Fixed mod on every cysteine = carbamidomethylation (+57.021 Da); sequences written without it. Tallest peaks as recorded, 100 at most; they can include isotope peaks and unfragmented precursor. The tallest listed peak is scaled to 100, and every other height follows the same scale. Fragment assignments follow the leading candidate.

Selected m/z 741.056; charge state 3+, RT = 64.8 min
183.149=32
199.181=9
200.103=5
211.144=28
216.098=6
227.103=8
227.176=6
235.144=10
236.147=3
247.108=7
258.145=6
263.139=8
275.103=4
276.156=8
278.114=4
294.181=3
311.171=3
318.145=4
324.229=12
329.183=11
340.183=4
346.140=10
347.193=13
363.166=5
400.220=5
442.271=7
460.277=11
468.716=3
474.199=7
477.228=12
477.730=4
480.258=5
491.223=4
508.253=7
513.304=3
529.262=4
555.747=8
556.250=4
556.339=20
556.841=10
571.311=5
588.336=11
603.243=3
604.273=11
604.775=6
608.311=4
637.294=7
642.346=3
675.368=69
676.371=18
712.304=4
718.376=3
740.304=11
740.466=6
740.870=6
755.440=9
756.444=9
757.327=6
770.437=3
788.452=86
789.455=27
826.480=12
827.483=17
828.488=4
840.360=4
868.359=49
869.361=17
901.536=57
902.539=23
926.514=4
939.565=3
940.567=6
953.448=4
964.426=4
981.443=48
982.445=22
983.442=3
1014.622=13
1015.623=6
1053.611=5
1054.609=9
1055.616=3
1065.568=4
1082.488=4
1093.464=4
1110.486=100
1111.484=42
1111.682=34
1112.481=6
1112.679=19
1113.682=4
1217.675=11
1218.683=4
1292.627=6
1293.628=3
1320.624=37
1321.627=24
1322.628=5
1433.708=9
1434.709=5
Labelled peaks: y2 +EK 276.156 | y3 +A 347.193 | y4 +L 460.277 | y5 +Q 588.336 | y6 +S 675.368 | y7 +L 788.452 | y8 +I 901.536 | y9 +L 1014.622 | y10 +P 1111.682 | y10++ 556.339 | b2 +[-17.0265]-QY 275.103 | b3 +A 346.140 | b4 +Q 474.199 | b5 +E 603.243 | b7 +HQ 868.359 | b8 +I 981.443 | b8++ 491.223 | b9 +E 1110.486 | b9++ 555.747 | b10++ +P 604.273 | b11 +L 1320.624 | b12 +I 1433.708 | y2-H2O 258.145 | y3-H2O 329.183 | y4-H2O 442.271 | y5-NH3 571.311 | y7-H2O 770.437 | b8-NH3 964.426 | b9-NH3 1093.464 | a2 247.108 | a3 318.145 | a7 840.360 | a8 953.448 | a9 1082.488 | a11 1292.627 | int. PL-CO 183.149 | int. LI-CO 199.181 | int. AQ 200.103 | int. PL 211.144 | int. SQ 216.098 | int. EP 227.103 | int. LI 227.176 | int. PLI 324.229 | int. IEP 340.183 | int. YAQ 363.166 | int. SQLA 400.220 | int. EHQI 508.253 | b9++ isotope 556.250 | y10++ isotope 556.841 | b10++ isotope 604.775 | y6 isotope 676.371 | y7 isotope 789.455 | b7 isotope 869.361 | y8 isotope 902.539 | b8 isotope 982.445 | b8 2nd isotope 983.442 | y9 isotope 1015.623 | b9 isotope 1111.484 | b9 2nd isotope 1112.481 | y10 isotope 1112.679 | y10 2nd isotope 1113.682 | a11 isotope 1293.628 | b11 isotope 1321.627 | b11 2nd isotope 1322.628 | b12 isotope 1434.709
Candidates: {"[-17.0265]-QYAQEHQIEPLILSQLAEK": "very strong, 99%"}
Modified residues: cyclisation to pyroglutamate on the N-terminus | Molecular formula: C100H157N25O32 | Intensity explained: 83% | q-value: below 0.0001 | Source protein: Dihydrolipoamide acetyltransferase component of pyruvate dehydrogenase complex (GPY51_15775, A0A6L9JTY4) | Position in protein: 130-148 | Measured neutral mass: 2220.146 Da | Stretches of unproven order: Q1-Y2, H6-Q7, E18-K19

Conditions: Taxonomy: Photorhabdus laumondii. Digestion was done with trypsin. Instrument of acquisition: Q Exactive.